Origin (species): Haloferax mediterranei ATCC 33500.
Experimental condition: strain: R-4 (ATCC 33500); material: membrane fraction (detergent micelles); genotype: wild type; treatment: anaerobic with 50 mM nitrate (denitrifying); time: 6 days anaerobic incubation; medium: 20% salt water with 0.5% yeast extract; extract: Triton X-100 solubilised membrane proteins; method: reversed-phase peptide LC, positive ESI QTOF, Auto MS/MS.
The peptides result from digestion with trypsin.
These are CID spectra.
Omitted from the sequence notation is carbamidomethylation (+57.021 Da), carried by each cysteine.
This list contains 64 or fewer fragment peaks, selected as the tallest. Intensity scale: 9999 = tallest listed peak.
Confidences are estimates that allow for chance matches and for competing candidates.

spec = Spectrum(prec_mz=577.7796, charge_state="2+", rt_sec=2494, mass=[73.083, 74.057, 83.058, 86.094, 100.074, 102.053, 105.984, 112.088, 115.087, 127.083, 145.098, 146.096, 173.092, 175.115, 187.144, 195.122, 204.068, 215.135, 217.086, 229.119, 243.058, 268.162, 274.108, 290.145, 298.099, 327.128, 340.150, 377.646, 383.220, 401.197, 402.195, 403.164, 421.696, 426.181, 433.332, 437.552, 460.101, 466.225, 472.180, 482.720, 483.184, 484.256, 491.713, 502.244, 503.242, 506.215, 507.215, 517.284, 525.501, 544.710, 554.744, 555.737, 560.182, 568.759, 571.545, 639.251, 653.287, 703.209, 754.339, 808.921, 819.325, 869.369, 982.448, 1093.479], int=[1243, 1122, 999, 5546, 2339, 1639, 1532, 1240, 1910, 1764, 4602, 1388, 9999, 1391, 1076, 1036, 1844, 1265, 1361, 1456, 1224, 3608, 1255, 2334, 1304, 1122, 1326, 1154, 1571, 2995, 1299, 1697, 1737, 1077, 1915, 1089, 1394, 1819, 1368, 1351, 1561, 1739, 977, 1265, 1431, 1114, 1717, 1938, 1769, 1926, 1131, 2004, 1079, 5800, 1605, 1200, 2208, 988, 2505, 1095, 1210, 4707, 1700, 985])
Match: ATLDTFTDDR (high, 90%)
Calculated monoisotopic mass: 1153.5251 Da
Cleavages seen: 6 of 9
Organism: Haloferax mediterranei
Order not shown by the fragments: A1-T2, T7-D8, D9-R10
Ions assigned:
mz,ion
173.092,b2+
568.759,precursor-H2O++
86.094,Imm-L/I
869.369,y7+
145.098,a2+
268.162,b3-H2O+
401.197,b4+
754.339,y6+
290.145,y2+
653.287,y5+
982.448,y8+
229.119,internal LD
482.720,y8-H2O++
502.244,b5+
112.088,Imm-R-NH3
506.215,y4+
426.181,y7-H2O++